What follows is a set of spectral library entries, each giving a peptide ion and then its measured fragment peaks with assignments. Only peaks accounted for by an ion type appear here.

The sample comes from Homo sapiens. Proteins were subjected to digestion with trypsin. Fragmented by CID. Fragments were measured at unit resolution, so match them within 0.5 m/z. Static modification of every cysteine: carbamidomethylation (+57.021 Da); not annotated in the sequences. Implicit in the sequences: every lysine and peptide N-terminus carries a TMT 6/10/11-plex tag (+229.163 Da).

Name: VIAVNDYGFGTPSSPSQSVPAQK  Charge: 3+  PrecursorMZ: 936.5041
(336.90 2%) y4(2+)
(376.29 3%) y1
(504.31 3%) y2
(612.44 3%) b4
(672.38 100%) y4
(673.33 36%) y4 M+1
(684.09 11%) b11(2+)
(721.36 34%) y12(2+)
(771.45 12%) y5
(772.42 6%) y5 M+1
(800.47 6%) y14(2+)
(858.51 7%) y6
(859.60 4%) y6 M+1
(1004.58 7%) b7
(1005.60 4%) b7 M+1
(1010.50 9%) b18-18(2+) or b18-17(2+)
(1019.23 6%) b18(2+)
(1059.83 26%) b19-18(2+)
(1068.72 5%) b19(2+)
(1170.74 11%) y9
(1208.71 8%) b9
(1257.73 2%) y10
(1258.68 1%) y10 M+1
(1265.77 3%) b10
(1266.68 2%) b10 M+1
(1366.78 33%) b11
(1441.83 5%) y12
(1550.95 3%) b13
(1638.05 8%) b14
(1639.02 8%) b14 M+1
Confidence: near certain

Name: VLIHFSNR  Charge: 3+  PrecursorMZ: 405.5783
(175.12 2%) y1
(262.26 3%) y4(2+)
(289.14 3%) y2
(329.20 3%) b1
(330.85 48%) y5(2+)
(346.91 71%) b4(2+)
(376.29 41%) y3
(377.37 12%) y3 M+1
(399.77 28%) p-18(3+)
(420.47 12%) b5(2+)
(442.34 20%) b2
(443.37 5%) b2 M+1
(523.19 100%) y4
(524.22 23%) y4 M+1
(527.39 3%) a3
(555.38 92%) b3
(556.38 20%) b3 M+1
(660.46 10%) y5
(692.37 5%) b4
(693.41 2%) b4 M+1
Confidence: near certain

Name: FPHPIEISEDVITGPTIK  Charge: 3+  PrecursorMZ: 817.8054
(376.22 16%) y1
(489.32 5%) y2
(490.45 2%) y2 M+1
(532.22 2%) b7(2+)
(611.30 4%) b3
(687.39 53%) y4
(688.39 24%) y4 M+1
(698.27 32%) b10(2+)
(744.40 66%) y5
(745.43 27%) y5 M+1
(747.81 94%) b11(2+)
(804.27 98%) b12(2+)
(845.52 80%) y6
(846.40 40%) y6 M+1
(854.92 100%) b13(2+)
(883.42 60%) b14(2+)
(958.58 10%) y7
(959.59 6%) y7 M+1
(1039.00 18%) b17(2+)
Confidence: very likely

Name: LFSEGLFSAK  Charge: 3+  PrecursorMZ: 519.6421
(341.30 40%) y4(2+)
(376.30 75%) y1
(377.24 11%) y1 M+1
(438.91 36%) b6(2+)
(447.35 51%) y2
(448.44 8%) y2 M+1
(490.24 8%) b2
(491.29 2%) b2 M+1
(512.33 51%) b7(2+)
(513.69 67%) p-18(3+)
(534.34 56%) y3
(535.38 12%) y3 M+1
(547.05 20%) b8-18(2+)
(556.01 63%) b8(2+)
(582.40 100%) b9-18(2+)
(591.42 18%) b9(2+)
(663.35 4%) y4-18
(681.29 9%) y4
(682.23 4%) y4 M+1
(763.31 12%) b5
(764.30 4%) b5 M+1
(876.47 43%) b6
(877.52 22%) b6 M+1
Confidence: near certain